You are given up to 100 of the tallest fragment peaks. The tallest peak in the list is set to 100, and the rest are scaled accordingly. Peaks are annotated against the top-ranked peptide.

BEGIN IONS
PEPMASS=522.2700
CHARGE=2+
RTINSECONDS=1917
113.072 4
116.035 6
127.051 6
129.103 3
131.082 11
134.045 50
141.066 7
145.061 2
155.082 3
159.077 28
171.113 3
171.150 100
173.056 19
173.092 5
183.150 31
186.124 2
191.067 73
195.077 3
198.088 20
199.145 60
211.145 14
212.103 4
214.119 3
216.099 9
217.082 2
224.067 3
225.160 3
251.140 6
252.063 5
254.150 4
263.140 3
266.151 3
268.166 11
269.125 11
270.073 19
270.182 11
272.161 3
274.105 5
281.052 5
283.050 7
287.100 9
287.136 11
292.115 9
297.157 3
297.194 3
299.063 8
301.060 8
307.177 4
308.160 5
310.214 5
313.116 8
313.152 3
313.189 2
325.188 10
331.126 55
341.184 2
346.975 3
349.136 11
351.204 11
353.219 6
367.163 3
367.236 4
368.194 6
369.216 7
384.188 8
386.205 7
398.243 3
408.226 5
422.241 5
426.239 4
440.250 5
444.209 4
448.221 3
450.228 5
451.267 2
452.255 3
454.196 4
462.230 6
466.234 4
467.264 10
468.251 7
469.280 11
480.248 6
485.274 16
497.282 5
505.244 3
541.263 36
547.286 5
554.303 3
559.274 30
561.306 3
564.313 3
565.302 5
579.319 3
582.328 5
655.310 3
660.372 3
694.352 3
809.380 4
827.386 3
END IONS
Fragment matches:
mz,ion
134.045,y_1 +D
191.067,y_2 +G
292.115,y_3 +T
349.136,y_4 +G
559.274,y_6 +PI
199.145,b_2 +VV
270.182,b_3 +A
485.274,b_5 +TN
582.328,b_6 +P
116.035,y_1-H2O
173.056,y_2-H2O
274.105,y_3-H2O
331.126,y_4-H2O
444.209,y_5-H2O
541.263,y_6-H2O
655.310,y_7-H2O
827.386,y_9-H2O
353.219,b_4-H2O
467.264,b_5-H2O
468.251,b_5-NH3
564.313,b_6-H2O
565.302,b_6-NH3
171.150,a_2
131.082,int(GT-CO)
141.066,int(GT-H2O)
155.082,int(AT-H2O)
159.077,int(GT)
171.113,int(VA)
173.092,int(AT)
183.150,int(PI-CO)
198.088,int(TN-H2O)
211.145,int(PI)
212.103,int(NP)
216.099,int(TN)
254.150,int(VAT-H2O)
268.166,int(PIG)
269.125,int(ATN-H2O)
272.161,int(VAT)
287.136,int(ATN)
313.152,int(TNP)
325.188,int(NPI)
369.216,int(PIGT)
384.188,int(ATNP)
386.205,int(VATN)
426.239,int(TNPI)
Assignment: VVATNPIGTGD, 90%
Elemental formula: C44H74N12O17
Precursor mass error: -3.9 ppm
Matched intensity: 74%
Cleavages seen: 8 of 10
Organism: Homo sapiens

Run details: The sample analysed here came from Homo sapiens. Precursor fragmentation: HCD.